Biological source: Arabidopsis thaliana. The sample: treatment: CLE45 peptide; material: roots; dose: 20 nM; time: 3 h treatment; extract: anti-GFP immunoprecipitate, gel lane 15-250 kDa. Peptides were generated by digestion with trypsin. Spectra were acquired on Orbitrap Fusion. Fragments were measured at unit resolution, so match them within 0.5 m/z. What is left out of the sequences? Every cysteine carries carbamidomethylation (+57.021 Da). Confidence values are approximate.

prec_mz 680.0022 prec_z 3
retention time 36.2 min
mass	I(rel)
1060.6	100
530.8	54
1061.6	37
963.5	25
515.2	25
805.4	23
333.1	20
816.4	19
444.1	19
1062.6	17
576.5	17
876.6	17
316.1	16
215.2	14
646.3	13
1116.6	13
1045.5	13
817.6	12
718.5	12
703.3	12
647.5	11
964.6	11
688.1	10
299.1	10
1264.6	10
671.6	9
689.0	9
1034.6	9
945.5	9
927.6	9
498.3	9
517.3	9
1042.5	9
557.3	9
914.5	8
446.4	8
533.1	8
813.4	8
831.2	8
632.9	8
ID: EGM(ox)QALQGFPSASAASVDKK, probability 99%
PTMs: oxidation on M3; Calculated mass: 2036.9837 Da; Cleavages seen: 10 of 19; Protein: Importin subunit alpha-1 (IMPA1, Q96321); Location: 51-70; Protein's organism: Arabidopsis thaliana; Residues whose order the peaks leave open: E1-A5, S16-K20
What each peak is: 576.5 (y5) | 718.5 (y7) | 805.4 (y8) | 876.6 (y9) | 963.5 (y10) | 1060.6 (y11) | 530.8 (y11^2) | 1264.6 (y13) | 632.9 (y13^2) | 533.1 (b5) | 646.3 (b6) | 831.2 (b8) | 444.1 (b4-H2O) | 515.2 (b5-H2O) | 813.4 (b8-H2O) | 316.1 (b3-H2O or y10-H2O^3) | 964.6 (y10 iso1) | 1061.6 (y11 iso1)